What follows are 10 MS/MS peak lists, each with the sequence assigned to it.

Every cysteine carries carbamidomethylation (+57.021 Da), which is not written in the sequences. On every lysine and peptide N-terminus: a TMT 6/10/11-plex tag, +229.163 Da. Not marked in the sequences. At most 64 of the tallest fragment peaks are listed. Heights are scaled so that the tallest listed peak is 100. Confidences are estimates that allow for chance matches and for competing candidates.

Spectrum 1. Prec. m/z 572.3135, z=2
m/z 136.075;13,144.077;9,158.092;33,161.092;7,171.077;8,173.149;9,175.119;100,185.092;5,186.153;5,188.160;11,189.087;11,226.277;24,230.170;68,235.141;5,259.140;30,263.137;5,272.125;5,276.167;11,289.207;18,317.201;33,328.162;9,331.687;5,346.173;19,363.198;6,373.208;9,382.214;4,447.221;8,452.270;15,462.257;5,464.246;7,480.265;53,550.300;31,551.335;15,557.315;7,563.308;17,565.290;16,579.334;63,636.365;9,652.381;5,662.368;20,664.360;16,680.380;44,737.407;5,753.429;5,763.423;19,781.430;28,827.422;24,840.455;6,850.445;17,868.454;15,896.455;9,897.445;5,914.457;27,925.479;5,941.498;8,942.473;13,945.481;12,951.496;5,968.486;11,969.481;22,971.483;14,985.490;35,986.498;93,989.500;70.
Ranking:
1. SYVTTSTR (confident)
Fragment annotation:
175.119,y1
276.167,y2
363.198,y3
464.246,y4
565.290,y5
664.360,y6
827.422,y7
317.201,b1
480.265,b2
579.334,b3
680.380,b4
781.430,b5
868.454,b6
158.092,y1-NH3
259.140,y2-NH3
346.173,y3-NH3
447.221,y4-NH3
462.257,b2-H2O
662.368,b4-H2O
763.423,b5-H2O
850.445,b6-H2O
951.496,b7-H2O
289.207,a1
452.270,a2
551.335,a3
753.429,a5
563.308,prec-H2O(2+)
161.092,internal TS-CO
171.077,internal TS-H2O
189.087,internal TS
263.137,internal YV
136.075,Imm-Y
230.170,cleaved tag

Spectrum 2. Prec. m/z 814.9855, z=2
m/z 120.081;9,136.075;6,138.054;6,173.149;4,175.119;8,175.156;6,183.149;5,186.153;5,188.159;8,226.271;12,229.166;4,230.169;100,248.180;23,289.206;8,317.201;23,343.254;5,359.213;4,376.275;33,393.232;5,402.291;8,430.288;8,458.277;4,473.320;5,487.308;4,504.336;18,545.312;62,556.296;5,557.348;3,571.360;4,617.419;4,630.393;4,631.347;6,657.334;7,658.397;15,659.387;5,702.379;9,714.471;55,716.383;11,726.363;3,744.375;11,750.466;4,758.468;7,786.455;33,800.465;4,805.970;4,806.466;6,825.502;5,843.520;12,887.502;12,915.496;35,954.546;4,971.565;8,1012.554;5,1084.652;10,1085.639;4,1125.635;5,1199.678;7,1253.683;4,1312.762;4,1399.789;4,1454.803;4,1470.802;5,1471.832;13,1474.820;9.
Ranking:
1. SIDLQEPLQK (confident)
Fragment annotation:
376.275,y1
504.336,y2
617.419,y3
714.471,y4
843.520,y5
971.565,y6
1084.652,y7
1199.678,y8
1312.762,y9
317.201,b1
430.288,b2
545.312,b3
658.397,b4
786.455,b5
915.496,b6
1012.554,b7
1125.635,b8
1253.683,b9
487.308,y2-NH3
825.502,y5-H2O
954.546,y6-NH3
289.206,a1
402.291,a2
887.502,a6
805.970,prec-H2O(2+)
806.466,prec-NH3(2+)
230.169,cleaved tag

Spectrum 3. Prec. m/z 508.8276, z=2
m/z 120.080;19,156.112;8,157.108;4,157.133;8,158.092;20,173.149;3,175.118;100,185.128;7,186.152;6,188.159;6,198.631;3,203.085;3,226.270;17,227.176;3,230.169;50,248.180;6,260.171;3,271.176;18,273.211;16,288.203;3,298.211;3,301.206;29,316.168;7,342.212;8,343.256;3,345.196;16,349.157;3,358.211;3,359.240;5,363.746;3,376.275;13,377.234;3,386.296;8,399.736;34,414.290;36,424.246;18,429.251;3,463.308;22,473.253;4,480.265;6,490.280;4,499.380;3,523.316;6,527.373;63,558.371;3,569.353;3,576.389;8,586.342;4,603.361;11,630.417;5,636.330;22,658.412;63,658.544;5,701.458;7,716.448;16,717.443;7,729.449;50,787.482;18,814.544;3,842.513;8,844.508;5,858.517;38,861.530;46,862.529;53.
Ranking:
1. AILMALR (confident)
Fragment annotation:
175.118,y1
288.203,y2
359.240,y3
490.280,y4
603.361,y5
716.448,y6
301.206,b1
414.290,b2
527.373,b3
658.412,b4
729.449,b5
157.108,y1-H2O
158.092,y1-NH3
271.176,y2-NH3
342.212,y3-NH3
473.253,y4-NH3
586.342,y5-NH3
273.211,a1
386.296,a2
499.380,a3
630.417,a4
701.458,a5
157.133,internal AL-CO
185.128,internal AL
203.085,internal MA
227.176,internal IL
316.168,internal LMA
429.251,internal ILMA
230.169,cleaved tag

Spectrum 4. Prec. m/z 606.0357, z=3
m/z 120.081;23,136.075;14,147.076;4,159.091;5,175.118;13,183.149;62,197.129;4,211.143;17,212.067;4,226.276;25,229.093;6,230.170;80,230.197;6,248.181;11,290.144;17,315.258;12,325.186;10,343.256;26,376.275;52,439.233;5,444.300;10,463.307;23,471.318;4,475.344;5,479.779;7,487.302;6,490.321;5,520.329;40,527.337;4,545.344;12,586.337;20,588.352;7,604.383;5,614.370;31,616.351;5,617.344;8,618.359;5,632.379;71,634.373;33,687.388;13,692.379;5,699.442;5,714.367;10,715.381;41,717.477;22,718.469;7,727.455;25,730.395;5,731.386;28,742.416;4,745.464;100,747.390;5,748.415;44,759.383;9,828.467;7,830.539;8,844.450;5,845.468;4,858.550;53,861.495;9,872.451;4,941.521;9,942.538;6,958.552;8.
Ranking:
1. ITTSLLPINNGSK (confident)
Fragment annotation:
376.275,y1
463.307,y2
520.329,y3
634.373,y4
748.415,y5
861.495,y6
958.552,y7
479.779,y7(2+)
343.256,b1
444.300,b2
545.344,b3
632.379,b4
745.464,b5
858.550,b6
617.344,y4-NH3
731.386,y5-NH3
941.521,y7-NH3
527.337,b3-H2O
614.370,b4-H2O
727.455,b5-H2O
315.258,a1
604.383,a4
183.149,internal LP-CO
211.143,internal LP
229.093,internal NN
325.186,internal PIN
439.233,internal PINN
230.170,cleaved tag

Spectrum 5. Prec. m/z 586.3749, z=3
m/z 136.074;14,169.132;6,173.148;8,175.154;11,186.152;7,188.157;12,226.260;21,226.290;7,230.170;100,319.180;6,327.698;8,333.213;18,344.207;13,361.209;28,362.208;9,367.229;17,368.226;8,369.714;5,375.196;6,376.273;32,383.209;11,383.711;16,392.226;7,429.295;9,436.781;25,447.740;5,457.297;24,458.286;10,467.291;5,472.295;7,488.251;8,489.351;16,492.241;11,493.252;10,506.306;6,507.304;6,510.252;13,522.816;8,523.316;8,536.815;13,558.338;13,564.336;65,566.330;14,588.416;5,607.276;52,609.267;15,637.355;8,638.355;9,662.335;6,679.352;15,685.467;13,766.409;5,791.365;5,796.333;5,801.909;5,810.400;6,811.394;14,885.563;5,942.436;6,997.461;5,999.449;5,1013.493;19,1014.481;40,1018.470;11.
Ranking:
1. KAVDAEPVLK (probable)
Fragment annotation:
376.273,y1
489.351,y2
588.416,y3
685.467,y4
885.563,y6
436.781,b4(2+)
472.295,b5(2+)
536.815,b6(2+)
230.170,cleaved tag

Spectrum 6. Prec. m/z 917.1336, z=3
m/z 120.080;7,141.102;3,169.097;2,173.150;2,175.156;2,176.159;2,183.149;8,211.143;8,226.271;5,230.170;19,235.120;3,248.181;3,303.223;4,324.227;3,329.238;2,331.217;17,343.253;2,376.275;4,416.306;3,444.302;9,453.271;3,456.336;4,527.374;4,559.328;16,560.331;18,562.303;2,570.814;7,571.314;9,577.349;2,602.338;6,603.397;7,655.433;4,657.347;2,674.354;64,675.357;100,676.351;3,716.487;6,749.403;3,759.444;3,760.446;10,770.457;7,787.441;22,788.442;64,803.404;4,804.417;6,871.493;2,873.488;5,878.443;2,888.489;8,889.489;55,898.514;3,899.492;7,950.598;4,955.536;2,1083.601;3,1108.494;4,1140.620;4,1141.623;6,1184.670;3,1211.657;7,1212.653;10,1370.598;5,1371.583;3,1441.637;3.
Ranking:
1. VTGDFEDDFDAPFNPHLNLK (probable)
Fragment annotation:
376.275,y1
603.397,y3
716.487,y4
950.598,y6
329.238,b1
602.338,b4
749.403,b5
878.443,b6
1108.494,b8
1370.598,b10
1441.637,b11
120.080,Imm-F
230.170,cleaved tag

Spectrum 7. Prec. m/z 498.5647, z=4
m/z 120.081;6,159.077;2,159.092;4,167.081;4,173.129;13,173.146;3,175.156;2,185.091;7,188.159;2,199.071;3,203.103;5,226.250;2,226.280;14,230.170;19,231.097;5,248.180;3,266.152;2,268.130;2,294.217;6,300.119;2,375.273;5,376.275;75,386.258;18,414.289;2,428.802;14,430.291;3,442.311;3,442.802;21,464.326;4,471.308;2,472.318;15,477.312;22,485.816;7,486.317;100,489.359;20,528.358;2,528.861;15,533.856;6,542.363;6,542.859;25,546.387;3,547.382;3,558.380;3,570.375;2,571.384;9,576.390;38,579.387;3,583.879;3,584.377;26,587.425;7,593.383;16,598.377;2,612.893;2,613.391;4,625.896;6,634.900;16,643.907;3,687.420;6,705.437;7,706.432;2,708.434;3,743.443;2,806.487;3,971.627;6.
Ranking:
1. KPSISITTESLK (confident)
Fragment annotation:
376.275,y1
489.359,y2
576.390,y3
705.437,y4
806.487,y5
587.425,b1
294.217,b1(2+)
386.258,b3(2+)
442.802,b4(2+)
971.627,b5
486.317,b5(2+)
542.859,b6(2+)
593.383,b7(2+)
643.907,b8(2+)
708.434,b9(2+)
558.380,y3-H2O
687.420,y4-H2O
477.312,b5-H2O(2+)
533.856,b6-H2O(2+)
584.377,b7-H2O(2+)
634.900,b8-H2O(2+)
167.081,internal PS-H2O
185.091,internal PS
203.103,internal TT
231.097,internal TE
230.170,cleaved tag

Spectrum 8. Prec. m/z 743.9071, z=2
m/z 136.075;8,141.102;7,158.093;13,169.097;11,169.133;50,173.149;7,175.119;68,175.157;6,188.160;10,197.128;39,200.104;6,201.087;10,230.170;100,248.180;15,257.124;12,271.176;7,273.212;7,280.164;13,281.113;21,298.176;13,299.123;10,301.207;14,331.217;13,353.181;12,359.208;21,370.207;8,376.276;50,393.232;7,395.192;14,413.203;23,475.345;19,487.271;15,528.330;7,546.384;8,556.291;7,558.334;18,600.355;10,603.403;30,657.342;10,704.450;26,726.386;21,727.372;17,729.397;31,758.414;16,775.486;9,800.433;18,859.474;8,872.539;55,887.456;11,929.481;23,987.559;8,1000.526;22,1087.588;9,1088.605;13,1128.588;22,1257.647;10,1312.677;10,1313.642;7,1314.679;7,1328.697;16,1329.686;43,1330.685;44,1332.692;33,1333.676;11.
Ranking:
1. EQLEAEAQALR (confident)
Fragment annotation:
175.119,y1
558.334,y5
758.414,y7
887.456,y8
359.208,b1
487.271,b2
600.355,b3
729.397,b4
800.433,b5
929.481,b6
158.093,y1-NH3
271.176,y2-NH3
556.291,y10-NH3(2+)
331.217,a1
230.170,cleaved tag

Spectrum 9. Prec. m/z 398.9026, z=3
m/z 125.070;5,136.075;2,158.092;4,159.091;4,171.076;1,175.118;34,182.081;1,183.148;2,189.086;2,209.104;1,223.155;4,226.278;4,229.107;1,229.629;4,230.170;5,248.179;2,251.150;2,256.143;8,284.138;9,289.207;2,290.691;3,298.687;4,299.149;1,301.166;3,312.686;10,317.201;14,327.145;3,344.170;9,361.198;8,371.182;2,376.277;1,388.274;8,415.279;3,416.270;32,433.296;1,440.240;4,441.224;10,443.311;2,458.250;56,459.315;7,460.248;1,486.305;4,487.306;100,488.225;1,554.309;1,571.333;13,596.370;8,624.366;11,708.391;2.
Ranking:
1. SVAHLPWR (confident)
Fragment annotation:
175.118,y1
361.198,y2
458.250,y3
229.629,y3(2+)
571.333,y4
708.391,y5
317.201,b1
416.270,b2
487.306,b3
624.366,b4
312.686,b4(2+)
158.092,y1-NH3
344.170,y2-NH3
440.240,y3-H2O
441.224,y3-NH3
554.309,y4-NH3
289.207,a1
388.274,a2
459.315,a3
596.370,a4
209.104,internal AH
223.155,internal HL-CO
251.150,internal HL
256.143,internal PW-CO
284.138,internal PW
159.091,Imm-W
230.170,cleaved tag

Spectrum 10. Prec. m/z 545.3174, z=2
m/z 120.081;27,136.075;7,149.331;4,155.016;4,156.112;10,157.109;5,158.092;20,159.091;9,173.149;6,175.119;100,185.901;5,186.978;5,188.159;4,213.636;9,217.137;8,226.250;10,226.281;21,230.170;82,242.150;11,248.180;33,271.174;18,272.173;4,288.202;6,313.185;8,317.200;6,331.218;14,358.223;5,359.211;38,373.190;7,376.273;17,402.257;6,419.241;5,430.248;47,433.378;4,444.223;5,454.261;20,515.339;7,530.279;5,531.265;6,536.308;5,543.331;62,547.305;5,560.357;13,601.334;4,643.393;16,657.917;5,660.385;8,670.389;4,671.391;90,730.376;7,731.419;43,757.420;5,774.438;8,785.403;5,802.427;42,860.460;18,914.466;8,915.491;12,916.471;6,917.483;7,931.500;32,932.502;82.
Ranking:
1. EALQMLR (confident)
Fragment annotation:
175.119,y1
288.202,y2
419.241,y3
547.305,y4
660.385,y5
731.419,y6
359.211,b1
430.248,b2
543.331,b3
671.391,b4
802.427,b5
157.109,y1-H2O
158.092,y1-NH3
271.174,y2-NH3
785.403,b5-NH3
331.218,a1
402.257,a2
515.339,a3
643.393,a4
774.438,a5
536.308,prec-H2O(2+)
242.150,internal LQ
313.185,internal ALQ
373.190,internal LQM
444.223,internal ALQM
230.170,cleaved tag

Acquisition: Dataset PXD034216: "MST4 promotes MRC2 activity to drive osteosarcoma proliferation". The sample comes from Homo sapiens. The study examines how the kinase MST4 drives osteosarcoma cell proliferation. SaOS-2 osteosarcoma cells overexpressing MST4 were compared with empty-vector control cells (three dish replicates each) by TMT-labelled quantitative proteomics, with follow-up PRM validation and siRNA knockdown of candidate proteins. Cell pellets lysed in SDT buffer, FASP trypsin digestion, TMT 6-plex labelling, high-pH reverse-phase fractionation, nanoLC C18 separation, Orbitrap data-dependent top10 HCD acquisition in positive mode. Recorded for this sample: strain: SaOS-2; material: osteosarcoma cells; tmt mix: MST4 overexpression and empty vector control, three replicates each. The protein sample was treated with trypsin for digestion. Run on Orbitrap Fusion, fragmented with HCD.